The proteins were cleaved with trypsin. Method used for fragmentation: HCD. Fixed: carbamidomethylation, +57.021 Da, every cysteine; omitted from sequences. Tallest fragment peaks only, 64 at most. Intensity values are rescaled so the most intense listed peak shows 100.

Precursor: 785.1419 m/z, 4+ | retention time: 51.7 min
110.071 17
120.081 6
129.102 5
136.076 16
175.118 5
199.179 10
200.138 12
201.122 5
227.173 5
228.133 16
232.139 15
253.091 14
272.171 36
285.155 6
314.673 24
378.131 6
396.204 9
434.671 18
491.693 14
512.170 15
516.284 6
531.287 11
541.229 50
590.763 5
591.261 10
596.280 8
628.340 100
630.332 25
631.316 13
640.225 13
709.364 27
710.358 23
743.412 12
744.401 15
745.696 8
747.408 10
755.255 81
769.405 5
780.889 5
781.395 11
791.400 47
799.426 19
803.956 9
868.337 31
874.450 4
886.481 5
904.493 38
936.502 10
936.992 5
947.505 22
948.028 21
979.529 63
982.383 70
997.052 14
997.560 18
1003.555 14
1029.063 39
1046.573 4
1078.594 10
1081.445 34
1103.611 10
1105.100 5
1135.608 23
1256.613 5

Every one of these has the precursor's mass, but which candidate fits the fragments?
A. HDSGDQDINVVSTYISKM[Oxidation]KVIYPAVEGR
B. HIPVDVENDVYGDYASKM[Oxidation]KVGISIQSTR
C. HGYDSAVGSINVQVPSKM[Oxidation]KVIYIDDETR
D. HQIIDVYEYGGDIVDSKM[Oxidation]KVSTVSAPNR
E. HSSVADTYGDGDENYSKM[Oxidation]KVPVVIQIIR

A, which is HDSGDQDINVVSTYISKM[Oxidation]KVIYPAVEGR. Looking at matched b and y ions, we get 27 for A, 1 for B, 1 for C, 2 for D and 1 for E.

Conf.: secure
Marked peaks: 110.071 is Imm-H; 136.076 is Imm-Y; 175.118 is y1; 200.138 is int IN-CO; 201.122 is int IS; 228.133 is int IN; 232.139 is y2; 253.091 is b2; 314.673 is y6++; 378.131 is b7++; 396.204 is y7++; 434.671 is b8++; 491.693 is b9++; 512.170 is b5; 531.287 is y5; 541.229 is b10++; 590.763 is b11++; 628.340 is y6; 640.225 is b6; 747.408 is y13++; 755.255 is b7; 780.889 is precursor-NH3++++; 791.400 is y7; 803.956 is y14++; 868.337 is b8; 886.481 is y8-H2O; 904.493 is y8; 979.529 is y17++; 982.383 is b9; 997.052 is y18-CH4SO++; 997.560 is y18-CH4SO++ M+1; 1003.555 is y9; 1029.063 is y18++; 1078.594 is y19++; 1081.445 is b10; 1103.611 is y20-CH4SO++; 1135.608 is y20++